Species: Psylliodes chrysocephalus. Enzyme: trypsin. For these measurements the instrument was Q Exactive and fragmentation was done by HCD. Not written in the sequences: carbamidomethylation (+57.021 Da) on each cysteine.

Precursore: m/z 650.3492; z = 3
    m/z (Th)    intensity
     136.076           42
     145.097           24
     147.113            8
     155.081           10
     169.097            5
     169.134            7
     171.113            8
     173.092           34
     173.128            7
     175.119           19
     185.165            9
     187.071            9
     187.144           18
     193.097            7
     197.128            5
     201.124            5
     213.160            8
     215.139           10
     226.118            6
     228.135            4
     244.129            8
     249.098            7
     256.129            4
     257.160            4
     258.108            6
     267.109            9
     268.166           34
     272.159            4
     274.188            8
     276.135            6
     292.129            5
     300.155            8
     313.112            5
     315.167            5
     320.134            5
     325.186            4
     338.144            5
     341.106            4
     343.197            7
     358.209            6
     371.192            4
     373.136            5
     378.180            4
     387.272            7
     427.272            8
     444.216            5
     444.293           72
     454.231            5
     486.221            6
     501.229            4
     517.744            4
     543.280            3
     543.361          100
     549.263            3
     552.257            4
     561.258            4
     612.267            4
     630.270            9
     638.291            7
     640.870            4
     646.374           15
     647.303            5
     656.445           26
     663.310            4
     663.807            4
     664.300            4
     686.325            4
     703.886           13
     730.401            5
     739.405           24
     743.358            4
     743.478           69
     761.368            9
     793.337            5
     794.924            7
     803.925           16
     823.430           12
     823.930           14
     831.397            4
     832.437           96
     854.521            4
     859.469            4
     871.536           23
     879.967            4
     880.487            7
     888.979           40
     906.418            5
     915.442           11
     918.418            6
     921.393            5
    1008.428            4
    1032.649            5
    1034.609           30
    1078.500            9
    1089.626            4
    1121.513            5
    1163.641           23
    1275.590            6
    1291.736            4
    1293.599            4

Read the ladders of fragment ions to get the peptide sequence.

The precursor appears at m/z 650.3492 with charge 3+; its neutral mass is 1948.026 Da.

y ions read from the C-terminal end; the starting point is water plus a proton (19.018):
y1 175.119: +156.101 = R
y2 274.188: +99.069 = V
y3 387.272: +113.084 = L/I
y4 444.293: +57.021 = G
y5 543.361: +99.068 = V
y6 656.445: +113.084 = L/I
y7 743.478: +87.033 = S
y8 871.536: +128.058 = Q
y9 1034.609: +163.073 = Y
y10 1163.641: +129.032 = E
y11 1291.736: +128.095 = K
MH+ exceeds the last y ion by 657.30, corresponding to a stretch that the mass alone does not identify

The b ions, taken from the N-terminus, build up from a proton (1.007):
b2 173.092: +172.085 = possibly A + T (order not shown)
b4 343.197: +170.105 = possibly A + V, or G + L/I (order not shown)
b6 543.280: +200.083 = possibly A + E (order not shown)
b ion 915.442: +372.162 = tentatively W + W
b ion 1078.500: +163.058 = Y
b ion 1293.599: +215.099 = possibly N + T, or Q + S (order not shown)

Given the precursor mass, the b ion at 543.280 and the y ion at 1291.736 break bonds that are 115.02 apart: D

That gives <172.085><170.105><200.083>DKEYQSLVGLVR; these steps do not settle the rest. Any L could be I.

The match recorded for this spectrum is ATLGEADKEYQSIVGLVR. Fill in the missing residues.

- AT: calculated 172.085, observed 172.085
- LG: calculated 170.106, observed 170.105
- EA: calculated 200.080, observed 200.083
The whole peptide comes to 1948.027 Da, against 1948.026 measured.

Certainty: 0.99
Identified fragments: 543.361: y5; 832.437: y15++; 444.293: y4; 743.478: y7; 136.076: imm. Y; 888.979: y16++; 268.166: b3-H2O; 173.092: b2; 1034.609: y9; 656.445: y6; 145.097: a2; 739.405: y13++; 1163.641: y10; 871.536: y8; 175.119: y1; 187.144: internal TL-CO; 803.925: y14++; 646.374: y11++; 823.930: y15-NH3++; 703.886: y12++; 823.430: y15-H2O++; 915.442: b9; 155.081: b2-H2O; 215.139: internal TL; 1078.500: b10; 185.165: internal IV-CO; 187.071: internal GE; 171.113: internal LG; 300.155: internal LGE; 274.188: y2; 213.160: internal IV; 244.129: internal DK; 794.924: y14-H2O++; 343.197: b4; 387.272: y3; 638.291: b12-H2O++; 173.128: internal SI-CO; 258.108: internal GEA; 1275.590: b12-H2O; 201.124: internal SI; 315.167: internal ADK; 454.231: b5-H2O; 730.401: y13-H2O++; 292.129: internal YQ; 373.136: internal GEAD; 197.128: internal TL-H2O; 647.303: b12++; 257.160: y2-NH3; 371.192: internal LGEA; 879.967: y16-H2O++; 1291.736: y11; 272.159: internal TLG; 1293.599: b12; 325.186: b4-H2O; 549.263: internal KEYQ; 543.280: b6